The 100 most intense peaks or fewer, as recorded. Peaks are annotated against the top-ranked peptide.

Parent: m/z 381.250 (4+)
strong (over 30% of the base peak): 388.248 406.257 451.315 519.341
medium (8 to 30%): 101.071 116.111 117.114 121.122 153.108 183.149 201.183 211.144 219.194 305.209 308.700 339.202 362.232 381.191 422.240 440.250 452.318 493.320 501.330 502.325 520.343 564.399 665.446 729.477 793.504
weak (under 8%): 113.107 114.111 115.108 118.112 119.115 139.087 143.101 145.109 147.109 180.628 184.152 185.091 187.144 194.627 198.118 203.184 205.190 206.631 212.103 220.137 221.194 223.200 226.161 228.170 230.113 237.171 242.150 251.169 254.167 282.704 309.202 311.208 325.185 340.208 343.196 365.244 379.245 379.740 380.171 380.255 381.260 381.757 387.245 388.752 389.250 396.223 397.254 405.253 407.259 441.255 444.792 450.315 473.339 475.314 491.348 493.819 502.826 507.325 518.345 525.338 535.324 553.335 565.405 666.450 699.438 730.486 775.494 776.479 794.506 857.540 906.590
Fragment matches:
- 101.071: imm Q
- 113.107: reporter ion
- 114.111: reporter ion
- 115.108: reporter ion
- 116.111: reporter ion
- 117.114: reporter ion
- 118.112: reporter ion
- 119.115: reporter ion
- 121.122: reporter ion
- 183.149: internal-IP-CO
- 184.152: internal-IP-CO iso1
- 211.144: internal-IP
- 212.103: internal-QT-H2O
- 226.161: y1^2+
- 230.113: internal-QT
- 242.150: internal-LQ
- 282.704: y2^2+
- 305.209: whole tag
- 325.185: internal-LQT-H2O
- 339.202: internal-PLQ
- 340.208: internal-PLQ iso1
- 343.196: internal-LQT
- 388.248: y4-H2O^2+
- 388.752: y4-H2O^2+ iso1
- 397.254: y4^2+
- 406.257: b1
- 407.259: b1 iso1
- 440.250: internal-PLQT
- 441.255: internal-PLQT iso1
- 444.792: y5-H2O^2+
- 451.315: y1
- 452.318: y1 iso1
- 491.348: a2
- 493.320: y6-H2O^2+
- 493.819: y6-H2O^2+ iso1
- 501.330: b2-H2O
- 502.325: y6^2+
- 502.826: y6^2+ iso1
- 519.341: b2
- 520.343: b2 iso1
- 553.335: internal-PLQTL
- 564.399: y2
- 565.405: y2 iso1
- 665.446: y3
- 666.450: y3 iso1
- 729.477: b4
- 730.486: b4 iso1
- 775.494: y4-H2O
- 776.479: y4-NH3
- 793.504: y4
- 794.506: y4 iso1
- 857.540: b5
- 906.590: y5
Rank 1: (+304.21)-TIPLQTLK(+304.21) [0.99]
Chemical formula: C56[13C]14H124N16[15N]2O18; Calculated monoisotopic mass: 1520.9751 Da; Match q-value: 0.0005; Organism: Phaeodactylum tricornutum; Measured neutral mass: 1520.971 Da; Order taken from the database: none

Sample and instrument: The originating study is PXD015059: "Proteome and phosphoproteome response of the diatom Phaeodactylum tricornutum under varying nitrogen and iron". Sample: Phaeodactylum tricornutum. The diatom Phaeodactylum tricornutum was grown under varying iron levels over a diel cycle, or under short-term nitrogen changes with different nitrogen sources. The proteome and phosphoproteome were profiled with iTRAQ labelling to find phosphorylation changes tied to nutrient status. Digested with trypsin. Mass spectrometer used: LTQ Orbitrap Velos.